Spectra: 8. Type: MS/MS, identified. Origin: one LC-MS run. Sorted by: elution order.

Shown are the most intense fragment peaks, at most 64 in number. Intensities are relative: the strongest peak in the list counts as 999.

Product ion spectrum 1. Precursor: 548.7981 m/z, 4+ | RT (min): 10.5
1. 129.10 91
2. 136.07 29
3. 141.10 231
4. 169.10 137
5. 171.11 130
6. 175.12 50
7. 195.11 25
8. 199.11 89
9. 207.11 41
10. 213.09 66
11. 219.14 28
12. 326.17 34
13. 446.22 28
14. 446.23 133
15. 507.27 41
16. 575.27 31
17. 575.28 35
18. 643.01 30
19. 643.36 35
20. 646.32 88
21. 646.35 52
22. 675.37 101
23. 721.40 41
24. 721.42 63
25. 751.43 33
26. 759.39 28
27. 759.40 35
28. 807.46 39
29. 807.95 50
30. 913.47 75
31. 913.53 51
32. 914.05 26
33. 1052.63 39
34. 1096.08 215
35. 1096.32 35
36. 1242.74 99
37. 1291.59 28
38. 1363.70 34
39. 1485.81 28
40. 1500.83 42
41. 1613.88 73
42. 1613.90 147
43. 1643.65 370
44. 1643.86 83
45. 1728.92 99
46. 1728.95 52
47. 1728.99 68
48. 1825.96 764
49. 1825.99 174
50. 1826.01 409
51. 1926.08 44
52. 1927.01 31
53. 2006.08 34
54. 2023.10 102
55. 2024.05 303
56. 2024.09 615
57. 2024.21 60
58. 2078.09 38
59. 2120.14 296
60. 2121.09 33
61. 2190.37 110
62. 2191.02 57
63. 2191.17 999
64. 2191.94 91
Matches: {"APPTPDLEEKRAKLAEAAER": "99%"}
Monoisotopic mass: 2191.1597 Da | Share of listed intensity explained: 36% | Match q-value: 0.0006 | Protein: Small VCP/p97-interacting protein (SVIP, Q8NHG7) | Position in protein: 12-31
Fragment matches:
1. 129.10 91 [unknown]
2. 136.07 29 [unknown]
3. 141.10 231 [a2]
4. 169.10 137 [b2]
5. 171.11 130 [unknown]
6. 175.12 50 [y1]
7. 195.11 25 [unknown]
8. 199.11 89 [unknown]
9. 207.11 41 [unknown]
10. 213.09 66 [unknown]
11. 219.14 28 [unknown]
12. 326.17 34 [unknown]
13. 446.22 28 [unknown]
14. 446.23 133 [y4]
15. 507.27 41 [unknown]
16. 575.27 31 [unknown]
17. 575.28 35 [y5]
18. 643.01 30 [y17+++]
19. 643.36 35 [unknown]
20. 646.32 88 [y6]
21. 646.35 52 [unknown]
22. 675.37 101 [y18+++]
23. 721.40 41 [unknown]
24. 721.42 63 [unknown]
25. 751.43 33 [unknown]
26. 759.39 28 [unknown]
27. 759.40 35 [y7]
28. 807.46 39 [y14++]
29. 807.95 50 [unknown]
30. 913.47 75 [unknown]
31. 913.53 51 [unknown]
32. 914.05 26 [unknown]
33. 1052.63 39 [unknown]
34. 1096.08 215 [unknown]
35. 1096.32 35 [unknown]
36. 1242.74 99 [y11]
37. 1291.59 28 [unknown]
38. 1363.70 34 [unknown]
39. 1485.81 28 [unknown]
40. 1500.83 42 [y13]
41. 1613.88 73 [unknown]
42. 1613.90 147 [y14]
43. 1643.65 370 [unknown]
44. 1643.86 83 [unknown]
45. 1728.92 99 [y15]
46. 1728.95 52 [unknown]
47. 1728.99 68 [unknown]
48. 1825.96 764 [y16]
49. 1825.99 174 [unknown]
50. 1826.01 409 [unknown]
51. 1926.08 44 [unknown]
52. 1927.01 31 [y17]
53. 2006.08 34 [y18-H2O]
54. 2023.10 102 [unknown]
55. 2024.05 303 [unknown]
56. 2024.09 615 [y18]
57. 2024.21 60 [unknown]
58. 2078.09 38 [unknown]
59. 2120.14 296 [unknown]
60. 2121.09 33 [unknown]
61. 2190.37 110 [unknown]
62. 2191.02 57 [unknown]
63. 2191.17 999 [unknown]
64. 2191.94 91 [unknown]

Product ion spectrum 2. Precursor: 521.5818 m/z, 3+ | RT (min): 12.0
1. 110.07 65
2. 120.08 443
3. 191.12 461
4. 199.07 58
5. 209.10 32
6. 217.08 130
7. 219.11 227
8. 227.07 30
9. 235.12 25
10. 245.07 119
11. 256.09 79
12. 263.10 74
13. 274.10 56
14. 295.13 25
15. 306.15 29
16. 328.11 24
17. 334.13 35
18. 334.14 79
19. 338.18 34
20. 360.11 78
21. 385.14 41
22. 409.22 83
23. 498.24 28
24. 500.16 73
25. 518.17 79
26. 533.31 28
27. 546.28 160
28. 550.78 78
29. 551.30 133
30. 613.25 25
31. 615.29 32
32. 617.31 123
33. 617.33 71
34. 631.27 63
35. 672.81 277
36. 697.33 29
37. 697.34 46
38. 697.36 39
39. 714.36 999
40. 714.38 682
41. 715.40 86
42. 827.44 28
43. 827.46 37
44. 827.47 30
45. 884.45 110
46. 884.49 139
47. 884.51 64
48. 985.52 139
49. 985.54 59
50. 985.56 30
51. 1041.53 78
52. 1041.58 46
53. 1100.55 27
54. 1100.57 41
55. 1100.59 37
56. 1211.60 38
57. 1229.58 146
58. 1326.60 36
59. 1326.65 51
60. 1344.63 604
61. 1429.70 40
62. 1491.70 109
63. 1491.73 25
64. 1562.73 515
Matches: {"AFDEDTGLPAHARY": "99%"}
Monoisotopic mass: 1561.7161 Da | Share of listed intensity explained: 65% | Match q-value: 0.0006 | Protein: Desmoglein-2 (DSG2, Q14126) | Position in protein: 415-428
Fragment matches:
1. 110.07 65 [imm H]
2. 120.08 443 [imm F]
3. 191.12 461 [a2]
4. 199.07 58 [internal DT-H2O]
5. 209.10 32 [internal AH]
6. 217.08 130 [internal DT]
7. 219.11 227 [b2]
8. 227.07 30 [internal DE-H2O]
9. 235.12 25 [unknown]
10. 245.07 119 [internal DE]
11. 256.09 79 [internal DTG-H2O]
12. 263.10 74 [internal FD]
13. 274.10 56 [internal DTG]
14. 295.13 25 [unknown]
15. 306.15 29 [internal PAH]
16. 328.11 24 [unknown]
17. 334.13 35 [unknown]
18. 334.14 79 [b3]
19. 338.18 34 [y2]
20. 360.11 78 [unknown]
21. 385.14 41 [unknown]
22. 409.22 83 [y3]
23. 498.24 28 [unknown]
24. 500.16 73 [unknown]
25. 518.17 79 [unknown]
26. 533.31 28 [unknown]
27. 546.28 160 [y4]
28. 550.78 78 [y10++]
29. 551.30 133 [unknown]
30. 613.25 25 [unknown]
31. 615.29 32 [y11++]
32. 617.31 123 [y5]
33. 617.33 71 [unknown]
34. 631.27 63 [unknown]
35. 672.81 277 [y12++]
36. 697.33 29 [unknown]
37. 697.34 46 [y6-NH3]
38. 697.36 39 [unknown]
39. 714.36 999 [y6]
40. 714.38 682 [unknown]
41. 715.40 86 [unknown]
42. 827.44 28 [unknown]
43. 827.46 37 [y7]
44. 827.47 30 [unknown]
45. 884.45 110 [unknown]
46. 884.49 139 [y8]
47. 884.51 64 [unknown]
48. 985.52 139 [y9]
49. 985.54 59 [unknown]
50. 985.56 30 [unknown]
51. 1041.53 78 [unknown]
52. 1041.58 46 [unknown]
53. 1100.55 27 [y10]
54. 1100.57 41 [unknown]
55. 1100.59 37 [unknown]
56. 1211.60 38 [y11-H2O]
57. 1229.58 146 [y11]
58. 1326.60 36 [y12-H2O]
59. 1326.65 51 [unknown]
60. 1344.63 604 [y12]
61. 1429.70 40 [unknown]
62. 1491.70 109 [y13]
63. 1491.73 25 [unknown]
64. 1562.73 515 [unknown]

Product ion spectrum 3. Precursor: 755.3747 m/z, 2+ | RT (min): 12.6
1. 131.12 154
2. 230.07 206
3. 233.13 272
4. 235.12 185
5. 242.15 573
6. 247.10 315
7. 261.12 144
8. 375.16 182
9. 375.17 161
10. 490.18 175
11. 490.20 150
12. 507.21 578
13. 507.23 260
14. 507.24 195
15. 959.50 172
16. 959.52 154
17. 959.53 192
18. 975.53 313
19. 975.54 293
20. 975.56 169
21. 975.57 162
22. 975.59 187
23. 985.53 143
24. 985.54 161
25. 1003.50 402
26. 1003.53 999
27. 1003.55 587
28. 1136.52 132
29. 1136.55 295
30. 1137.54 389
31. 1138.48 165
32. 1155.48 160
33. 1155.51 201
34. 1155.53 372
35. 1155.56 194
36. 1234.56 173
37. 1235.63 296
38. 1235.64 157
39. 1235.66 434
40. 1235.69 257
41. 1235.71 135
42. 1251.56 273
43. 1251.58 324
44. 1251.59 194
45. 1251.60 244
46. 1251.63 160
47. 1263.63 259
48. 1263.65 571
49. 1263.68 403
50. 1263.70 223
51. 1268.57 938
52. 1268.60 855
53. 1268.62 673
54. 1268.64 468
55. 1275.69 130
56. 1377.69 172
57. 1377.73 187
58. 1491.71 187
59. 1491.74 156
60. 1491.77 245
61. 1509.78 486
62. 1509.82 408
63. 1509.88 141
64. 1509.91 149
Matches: {"IQLNYRGGTPYNN": "90%"}
Monoisotopic mass: 1508.7372 Da | Share of listed intensity explained: 33% | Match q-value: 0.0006 | Protein: Cation-independent mannose-6-phosphate receptor (IGF2R, P11717) | Position in protein: 705-717
Fragment matches:
1. 131.12 154 [unknown]
2. 230.07 206 [y2-NH3]
3. 233.13 272 [unknown]
4. 235.12 185 [unknown]
5. 242.15 573 [b2]
6. 247.10 315 [y2]
7. 261.12 144 [unknown]
8. 375.16 182 [unknown]
9. 375.17 161 [unknown]
10. 490.18 175 [y4-NH3]
11. 490.20 150 [unknown]
12. 507.21 578 [y4]
13. 507.23 260 [unknown]
14. 507.24 195 [unknown]
15. 959.50 172 [unknown]
16. 959.52 154 [unknown]
17. 959.53 192 [unknown]
18. 975.53 313 [unknown]
19. 975.54 293 [a9]
20. 975.56 169 [unknown]
21. 975.57 162 [unknown]
22. 975.59 187 [unknown]
23. 985.53 143 [b9-H2O]
24. 985.54 161 [unknown]
25. 1003.50 402 [unknown]
26. 1003.53 999 [b9]
27. 1003.55 587 [unknown]
28. 1136.52 132 [unknown]
29. 1136.55 295 [unknown]
30. 1137.54 389 [unknown]
31. 1138.48 165 [y10-NH3]
32. 1155.48 160 [unknown]
33. 1155.51 201 [unknown]
34. 1155.53 372 [y10]
35. 1155.56 194 [unknown]
36. 1234.56 173 [unknown]
37. 1235.63 296 [unknown]
38. 1235.64 157 [unknown]
39. 1235.66 434 [a11]
40. 1235.69 257 [unknown]
41. 1235.71 135 [unknown]
42. 1251.56 273 [unknown]
43. 1251.58 324 [y11-NH3]
44. 1251.59 194 [unknown]
45. 1251.60 244 [unknown]
46. 1251.63 160 [unknown]
47. 1263.63 259 [unknown]
48. 1263.65 571 [b11]
49. 1263.68 403 [unknown]
50. 1263.70 223 [unknown]
51. 1268.57 938 [unknown]
52. 1268.60 855 [y11]
53. 1268.62 673 [unknown]
54. 1268.64 468 [unknown]
55. 1275.69 130 [unknown]
56. 1377.69 172 [b12]
57. 1377.73 187 [unknown]
58. 1491.71 187 [unknown]
59. 1491.74 156 [unknown]
60. 1491.77 245 [unknown]
61. 1509.78 486 [unknown]
62. 1509.82 408 [unknown]
63. 1509.88 141 [unknown]
64. 1509.91 149 [unknown]

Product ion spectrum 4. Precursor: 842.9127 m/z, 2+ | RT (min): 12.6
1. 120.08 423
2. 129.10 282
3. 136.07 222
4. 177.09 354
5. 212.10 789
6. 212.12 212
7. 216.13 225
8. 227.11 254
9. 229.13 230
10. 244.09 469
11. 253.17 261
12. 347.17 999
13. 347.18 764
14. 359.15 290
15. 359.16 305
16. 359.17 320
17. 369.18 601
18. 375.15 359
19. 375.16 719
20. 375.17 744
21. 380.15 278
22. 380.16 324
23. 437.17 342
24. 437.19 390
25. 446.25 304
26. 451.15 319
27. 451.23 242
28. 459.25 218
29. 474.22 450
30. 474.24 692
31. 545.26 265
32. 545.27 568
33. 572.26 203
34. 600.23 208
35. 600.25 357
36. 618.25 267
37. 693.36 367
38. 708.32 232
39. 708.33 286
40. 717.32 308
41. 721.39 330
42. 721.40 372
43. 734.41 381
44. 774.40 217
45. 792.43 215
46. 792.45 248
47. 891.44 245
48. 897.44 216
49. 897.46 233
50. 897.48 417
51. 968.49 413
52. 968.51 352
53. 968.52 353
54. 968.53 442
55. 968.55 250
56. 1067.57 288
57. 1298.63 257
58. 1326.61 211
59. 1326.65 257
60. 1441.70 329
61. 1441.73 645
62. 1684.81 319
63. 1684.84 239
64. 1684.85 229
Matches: {"ENPGGYVAYSKAATVTG": "90%"}
Monoisotopic mass: 1683.8104 Da | Share of listed intensity explained: 30% | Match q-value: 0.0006 | Protein: Transferrin receptor protein 1 (TFRC, P02786) | Position in protein: 214-230
Fragment matches:
1. 120.08 423 [unknown]
2. 129.10 282 [unknown]
3. 136.07 222 [unknown]
4. 177.09 354 [y2]
5. 212.10 789 [internal PGG]
6. 212.12 212 [unknown]
7. 216.13 225 [unknown]
8. 227.11 254 [unknown]
9. 229.13 230 [unknown]
10. 244.09 469 [b2]
11. 253.17 261 [unknown]
12. 347.17 999 [unknown]
13. 347.18 764 [unknown]
14. 359.15 290 [unknown]
15. 359.16 305 [unknown]
16. 359.17 320 [unknown]
17. 369.18 601 [unknown]
18. 375.15 359 [unknown]
19. 375.16 719 [unknown]
20. 375.17 744 [unknown]
21. 380.15 278 [unknown]
22. 380.16 324 [b4-H2O]
23. 437.17 342 [b5-H2O]
24. 437.19 390 [unknown]
25. 446.25 304 [unknown]
26. 451.15 319 [unknown]
27. 451.23 242 [unknown]
28. 459.25 218 [unknown]
29. 474.22 450 [unknown]
30. 474.24 692 [internal PGGYV]
31. 545.26 265 [unknown]
32. 545.27 568 [internal PGGYVA]
33. 572.26 203 [unknown]
34. 600.23 208 [b6-H2O]
35. 600.25 357 [unknown]
36. 618.25 267 [b6]
37. 693.36 367 [unknown]
38. 708.32 232 [unknown]
39. 708.33 286 [unknown]
40. 717.32 308 [b7]
41. 721.39 330 [unknown]
42. 721.40 372 [unknown]
43. 734.41 381 [y8]
44. 774.40 217 [unknown]
45. 792.43 215 [unknown]
46. 792.45 248 [unknown]
47. 891.44 245 [unknown]
48. 897.44 216 [unknown]
49. 897.46 233 [unknown]
50. 897.48 417 [y9]
51. 968.49 413 [unknown]
52. 968.51 352 [y10]
53. 968.52 353 [unknown]
54. 968.53 442 [unknown]
55. 968.55 250 [unknown]
56. 1067.57 288 [y11]
57. 1298.63 257 [unknown]
58. 1326.61 211 [unknown]
59. 1326.65 257 [y14-H2O]
60. 1441.70 329 [unknown]
61. 1441.73 645 [y15]
62. 1684.81 319 [p]
63. 1684.84 239 [unknown]
64. 1684.85 229 [unknown]

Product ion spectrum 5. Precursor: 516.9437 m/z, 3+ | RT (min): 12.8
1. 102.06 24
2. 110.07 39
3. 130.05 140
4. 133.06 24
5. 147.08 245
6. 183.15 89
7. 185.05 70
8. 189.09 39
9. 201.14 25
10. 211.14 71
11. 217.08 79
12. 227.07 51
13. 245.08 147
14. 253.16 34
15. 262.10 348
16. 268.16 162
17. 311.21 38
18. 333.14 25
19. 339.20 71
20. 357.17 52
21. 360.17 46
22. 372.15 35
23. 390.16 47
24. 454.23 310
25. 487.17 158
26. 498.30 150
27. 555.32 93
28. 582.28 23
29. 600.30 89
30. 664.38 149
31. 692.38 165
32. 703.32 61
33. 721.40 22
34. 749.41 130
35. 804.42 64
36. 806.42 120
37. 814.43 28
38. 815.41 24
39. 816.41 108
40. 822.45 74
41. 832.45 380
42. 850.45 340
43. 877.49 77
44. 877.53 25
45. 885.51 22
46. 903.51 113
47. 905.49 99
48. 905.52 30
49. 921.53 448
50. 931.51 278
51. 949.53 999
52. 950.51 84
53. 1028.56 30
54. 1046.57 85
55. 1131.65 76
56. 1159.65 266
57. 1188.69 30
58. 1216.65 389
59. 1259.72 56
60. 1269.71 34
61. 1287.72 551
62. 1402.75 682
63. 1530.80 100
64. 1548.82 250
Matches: {"IRLDGHGTVPLGADQ": "99%"}
Monoisotopic mass: 1547.8056 Da | Share of listed intensity explained: 76% | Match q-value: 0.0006 | Protein: Phospholipid-transporting ATPase IA (ATP8A1, Q9Y2Q0) | Position in protein: 235-249
Fragment matches:
1. 102.06 24 [unknown]
2. 110.07 39 [imm H]
3. 130.05 140 [y1-NH3]
4. 133.06 24 [unknown]
5. 147.08 245 [y1]
6. 183.15 89 [internal PL-CO]
7. 185.05 70 [unknown]
8. 189.09 39 [unknown]
9. 201.14 25 [unknown]
10. 211.14 71 [internal PL]
11. 217.08 79 [unknown]
12. 227.07 51 [unknown]
13. 245.08 147 [y2-NH3]
14. 253.16 34 [b2-NH3]
15. 262.10 348 [y2]
16. 268.16 162 [internal PLG]
17. 311.21 38 [unknown]
18. 333.14 25 [y3]
19. 339.20 71 [internal PLGA]
20. 357.17 52 [internal LGAD]
21. 360.17 46 [unknown]
22. 372.15 35 [y4-H2O]
23. 390.16 47 [y4]
24. 454.23 310 [internal PLGAD]
25. 487.17 158 [unknown]
26. 498.30 150 [b4]
27. 555.32 93 [b5]
28. 582.28 23 [y6-H2O]
29. 600.30 89 [y6]
30. 664.38 149 [unknown]
31. 692.38 165 [b6]
32. 703.32 61 [unknown]
33. 721.40 22 [a7]
34. 749.41 130 [b7]
35. 804.42 64 [unknown]
36. 806.42 120 [unknown]
37. 814.43 28 [unknown]
38. 815.41 24 [unknown]
39. 816.41 108 [unknown]
40. 822.45 74 [unknown]
41. 832.45 380 [b8-H2O]
42. 850.45 340 [b8]
43. 877.49 77 [unknown]
44. 877.53 25 [unknown]
45. 885.51 22 [unknown]
46. 903.51 113 [unknown]
47. 905.49 99 [unknown]
48. 905.52 30 [unknown]
49. 921.53 448 [a9]
50. 931.51 278 [b9-H2O]
51. 949.53 999 [b9]
52. 950.51 84 [unknown]
53. 1028.56 30 [b10-H2O]
54. 1046.57 85 [b10]
55. 1131.65 76 [a11]
56. 1159.65 266 [b11]
57. 1188.69 30 [unknown]
58. 1216.65 389 [unknown]
59. 1259.72 56 [a13]
60. 1269.71 34 [b13-H2O]
61. 1287.72 551 [b13]
62. 1402.75 682 [b14]
63. 1530.80 100 [unknown]
64. 1548.82 250 [p]

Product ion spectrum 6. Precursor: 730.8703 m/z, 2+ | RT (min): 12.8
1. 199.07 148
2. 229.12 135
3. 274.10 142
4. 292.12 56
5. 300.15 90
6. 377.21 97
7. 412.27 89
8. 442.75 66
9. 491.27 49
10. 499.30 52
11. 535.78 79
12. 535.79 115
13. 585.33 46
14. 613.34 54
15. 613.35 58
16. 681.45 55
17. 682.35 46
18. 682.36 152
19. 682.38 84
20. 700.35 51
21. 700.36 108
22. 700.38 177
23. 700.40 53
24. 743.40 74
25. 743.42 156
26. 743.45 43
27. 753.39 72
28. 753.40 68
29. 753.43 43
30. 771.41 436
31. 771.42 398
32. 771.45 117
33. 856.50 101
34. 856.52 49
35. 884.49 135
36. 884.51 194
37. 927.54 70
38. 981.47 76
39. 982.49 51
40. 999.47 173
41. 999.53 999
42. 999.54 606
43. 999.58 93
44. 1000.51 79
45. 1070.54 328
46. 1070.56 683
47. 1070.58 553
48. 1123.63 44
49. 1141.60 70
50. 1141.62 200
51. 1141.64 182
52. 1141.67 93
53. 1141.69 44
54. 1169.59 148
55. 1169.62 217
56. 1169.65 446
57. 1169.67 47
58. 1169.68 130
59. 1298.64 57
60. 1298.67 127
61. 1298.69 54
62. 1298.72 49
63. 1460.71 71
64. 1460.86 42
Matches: {"RALASGGSALDAVESG": "99%"}
Monoisotopic mass: 1459.7267 Da | Share of listed intensity explained: 44% | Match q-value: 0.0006 | Protein: N(4)-(beta-N-acetylglucosaminyl)-L-asparaginase (AGA, P20933) | Position in protein: 45-60
Fragment matches:
1. 199.07 148 [unknown]
2. 229.12 135 [unknown]
3. 274.10 142 [y3-H2O]
4. 292.12 56 [y3]
5. 300.15 90 [internal ALD]
6. 377.21 97 [b9-H2O++]
7. 412.27 89 [b4]
8. 442.75 66 [b10++]
9. 491.27 49 [b11-H2O++]
10. 499.30 52 [b5]
11. 535.78 79 [b12++]
12. 535.79 115 [unknown]
13. 585.33 46 [unknown]
14. 613.34 54 [b7]
15. 613.35 58 [unknown]
16. 681.45 55 [unknown]
17. 682.35 46 [unknown]
18. 682.36 152 [b8-H2O]
19. 682.38 84 [unknown]
20. 700.35 51 [unknown]
21. 700.36 108 [unknown]
22. 700.38 177 [b8]
23. 700.40 53 [unknown]
24. 743.40 74 [unknown]
25. 743.42 156 [a9]
26. 743.45 43 [unknown]
27. 753.39 72 [unknown]
28. 753.40 68 [b9-H2O]
29. 753.43 43 [unknown]
30. 771.41 436 [b9]
31. 771.42 398 [unknown]
32. 771.45 117 [unknown]
33. 856.50 101 [a10]
34. 856.52 49 [unknown]
35. 884.49 135 [b10]
36. 884.51 194 [unknown]
37. 927.54 70 [unknown]
38. 981.47 76 [unknown]
39. 982.49 51 [b11-NH3]
40. 999.47 173 [unknown]
41. 999.53 999 [b11]
42. 999.54 606 [unknown]
43. 999.58 93 [unknown]
44. 1000.51 79 [unknown]
45. 1070.54 328 [unknown]
46. 1070.56 683 [b12]
47. 1070.58 553 [unknown]
48. 1123.63 44 [unknown]
49. 1141.60 70 [unknown]
50. 1141.62 200 [unknown]
51. 1141.64 182 [a13]
52. 1141.67 93 [unknown]
53. 1141.69 44 [unknown]
54. 1169.59 148 [unknown]
55. 1169.62 217 [b13]
56. 1169.65 446 [unknown]
57. 1169.67 47 [unknown]
58. 1169.68 130 [unknown]
59. 1298.64 57 [unknown]
60. 1298.67 127 [b14]
61. 1298.69 54 [unknown]
62. 1298.72 49 [unknown]
63. 1460.71 71 [unknown]
64. 1460.86 42 [unknown]

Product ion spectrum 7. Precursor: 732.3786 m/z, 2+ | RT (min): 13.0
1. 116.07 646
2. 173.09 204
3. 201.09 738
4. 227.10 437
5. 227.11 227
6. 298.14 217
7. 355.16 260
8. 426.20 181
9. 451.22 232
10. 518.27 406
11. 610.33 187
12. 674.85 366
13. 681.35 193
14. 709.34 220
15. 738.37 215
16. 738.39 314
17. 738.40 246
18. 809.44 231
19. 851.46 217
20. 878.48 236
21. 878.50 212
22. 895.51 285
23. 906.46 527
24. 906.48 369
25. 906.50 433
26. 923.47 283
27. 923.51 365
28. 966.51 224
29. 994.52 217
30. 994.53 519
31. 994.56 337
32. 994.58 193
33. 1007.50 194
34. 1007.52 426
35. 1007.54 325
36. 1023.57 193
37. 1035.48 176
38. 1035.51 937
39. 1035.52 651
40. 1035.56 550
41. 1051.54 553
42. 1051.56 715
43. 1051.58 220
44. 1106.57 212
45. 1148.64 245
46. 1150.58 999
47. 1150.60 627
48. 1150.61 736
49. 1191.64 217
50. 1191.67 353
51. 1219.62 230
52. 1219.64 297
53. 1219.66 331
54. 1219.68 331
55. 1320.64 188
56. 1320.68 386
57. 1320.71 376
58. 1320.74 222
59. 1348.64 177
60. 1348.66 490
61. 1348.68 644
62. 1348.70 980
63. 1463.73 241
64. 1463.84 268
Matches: {"AELPEGRGLAGPAEP": "99%"}
Monoisotopic mass: 1462.7416 Da | Share of listed intensity explained: 40% | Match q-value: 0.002 | Protein: Tumor necrosis factor receptor superfamily member 8 (TNFRSF8, P28908) | Position in protein: 532-546
Fragment matches:
1. 116.07 646 [y1]
2. 173.09 204 [a2]
3. 201.09 738 [b2]
4. 227.10 437 [y2-H2O]
5. 227.11 227 [unknown]
6. 298.14 217 [y3-H2O]
7. 355.16 260 [internal GPAE]
8. 426.20 181 [unknown]
9. 451.22 232 [unknown]
10. 518.27 406 [y11-H2O++]
11. 610.33 187 [b13++]
12. 674.85 366 [b14++]
13. 681.35 193 [unknown]
14. 709.34 220 [unknown]
15. 738.37 215 [unknown]
16. 738.39 314 [unknown]
17. 738.40 246 [unknown]
18. 809.44 231 [unknown]
19. 851.46 217 [unknown]
20. 878.48 236 [unknown]
21. 878.50 212 [unknown]
22. 895.51 285 [a9]
23. 906.46 527 [b9-NH3]
24. 906.48 369 [y10-H2O]
25. 906.50 433 [unknown]
26. 923.47 283 [unknown]
27. 923.51 365 [b9]
28. 966.51 224 [unknown]
29. 994.52 217 [unknown]
30. 994.53 519 [b10]
31. 994.56 337 [unknown]
32. 994.58 193 [unknown]
33. 1007.50 194 [unknown]
34. 1007.52 426 [unknown]
35. 1007.54 325 [unknown]
36. 1023.57 193 [unknown]
37. 1035.48 176 [unknown]
38. 1035.51 937 [unknown]
39. 1035.52 651 [y11-H2O]
40. 1035.56 550 [unknown]
41. 1051.54 553 [unknown]
42. 1051.56 715 [b11]
43. 1051.58 220 [unknown]
44. 1106.57 212 [unknown]
45. 1148.64 245 [unknown]
46. 1150.58 999 [y12]
47. 1150.60 627 [unknown]
48. 1150.61 736 [unknown]
49. 1191.64 217 [a13]
50. 1191.67 353 [unknown]
51. 1219.62 230 [unknown]
52. 1219.64 297 [b13]
53. 1219.66 331 [unknown]
54. 1219.68 331 [unknown]
55. 1320.64 188 [unknown]
56. 1320.68 386 [a14]
57. 1320.71 376 [unknown]
58. 1320.74 222 [unknown]
59. 1348.64 177 [unknown]
60. 1348.66 490 [unknown]
61. 1348.68 644 [b14]
62. 1348.70 980 [unknown]
63. 1463.73 241 [unknown]
64. 1463.84 268 [unknown]

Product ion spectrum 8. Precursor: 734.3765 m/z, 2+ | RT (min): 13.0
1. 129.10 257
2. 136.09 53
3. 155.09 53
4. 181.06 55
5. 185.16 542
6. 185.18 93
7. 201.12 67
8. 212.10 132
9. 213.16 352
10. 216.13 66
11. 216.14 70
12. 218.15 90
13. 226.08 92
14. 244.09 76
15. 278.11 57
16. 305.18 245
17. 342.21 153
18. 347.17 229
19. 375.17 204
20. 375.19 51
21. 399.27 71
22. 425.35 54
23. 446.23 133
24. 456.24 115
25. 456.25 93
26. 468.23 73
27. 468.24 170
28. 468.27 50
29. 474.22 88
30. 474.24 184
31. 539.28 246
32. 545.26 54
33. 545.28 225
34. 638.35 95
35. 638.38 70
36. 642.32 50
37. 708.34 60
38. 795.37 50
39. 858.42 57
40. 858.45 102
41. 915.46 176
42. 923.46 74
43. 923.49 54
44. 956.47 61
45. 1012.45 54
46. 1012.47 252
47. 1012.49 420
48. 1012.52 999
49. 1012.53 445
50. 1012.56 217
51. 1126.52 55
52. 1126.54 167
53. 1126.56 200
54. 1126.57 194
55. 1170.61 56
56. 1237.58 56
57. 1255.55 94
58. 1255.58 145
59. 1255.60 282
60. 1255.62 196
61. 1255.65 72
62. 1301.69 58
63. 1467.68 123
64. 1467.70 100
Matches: {"LVENPGGYVAYSKA": "99%"}
Monoisotopic mass: 1466.7405 Da | Share of listed intensity explained: 42% | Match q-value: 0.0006 | Protein: Transferrin receptor protein 1 (TFRC, P02786) | Position in protein: 212-225
Fragment matches:
1. 129.10 257 [unknown]
2. 136.09 53 [unknown]
3. 155.09 53 [unknown]
4. 181.06 55 [unknown]
5. 185.16 542 [a2]
6. 185.18 93 [unknown]
7. 201.12 67 [y2-NH3]
8. 212.10 132 [internal NP]
9. 213.16 352 [b2]
10. 216.13 66 [unknown]
11. 216.14 70 [unknown]
12. 218.15 90 [y2]
13. 226.08 92 [unknown]
14. 244.09 76 [unknown]
15. 278.11 57 [internal GGY]
16. 305.18 245 [y3]
17. 342.21 153 [b3]
18. 347.17 229 [unknown]
19. 375.17 204 [unknown]
20. 375.19 51 [unknown]
21. 399.27 71 [unknown]
22. 425.35 54 [unknown]
23. 446.23 133 [unknown]
24. 456.24 115 [b4]
25. 456.25 93 [unknown]
26. 468.23 73 [unknown]
27. 468.24 170 [y4]
28. 468.27 50 [unknown]
29. 474.22 88 [unknown]
30. 474.24 184 [unknown]
31. 539.28 246 [y5]
32. 545.26 54 [unknown]
33. 545.28 225 [unknown]
34. 638.35 95 [y6]
35. 638.38 70 [unknown]
36. 642.32 50 [unknown]
37. 708.34 60 [unknown]
38. 795.37 50 [unknown]
39. 858.42 57 [y8]
40. 858.45 102 [unknown]
41. 915.46 176 [y9]
42. 923.46 74 [unknown]
43. 923.49 54 [unknown]
44. 956.47 61 [unknown]
45. 1012.45 54 [unknown]
46. 1012.47 252 [unknown]
47. 1012.49 420 [unknown]
48. 1012.52 999 [y10]
49. 1012.53 445 [unknown]
50. 1012.56 217 [unknown]
51. 1126.52 55 [unknown]
52. 1126.54 167 [unknown]
53. 1126.56 200 [y11]
54. 1126.57 194 [unknown]
55. 1170.61 56 [unknown]
56. 1237.58 56 [y12-H2O]
57. 1255.55 94 [unknown]
58. 1255.58 145 [unknown]
59. 1255.60 282 [y12]
60. 1255.62 196 [unknown]
61. 1255.65 72 [unknown]
62. 1301.69 58 [unknown]
63. 1467.68 123 [unknown]
64. 1467.70 100 [unknown]

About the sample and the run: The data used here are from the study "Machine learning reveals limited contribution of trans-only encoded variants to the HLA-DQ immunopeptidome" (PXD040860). The origin of the sample is Homo sapiens. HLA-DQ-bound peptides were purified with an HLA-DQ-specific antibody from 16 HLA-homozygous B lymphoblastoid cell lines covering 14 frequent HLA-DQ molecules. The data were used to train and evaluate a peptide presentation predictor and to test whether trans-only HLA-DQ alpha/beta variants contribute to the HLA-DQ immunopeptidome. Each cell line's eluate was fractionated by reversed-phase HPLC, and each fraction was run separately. Conditions of this sample: run type: fraction series; strain: IHW09090; material: HLA-homozygous B lymphoblastoid cells; medium: RPMI with 15% fetal bovine serum and sodium pyruvate; extract: HLA-DQ-bound peptides (SPVL3 antibody affinity eluate); fraction: RP-HPLC fraction 19. Measurement was carried out with no protease digestion. Instrument for these spectra: TripleTOF 5600.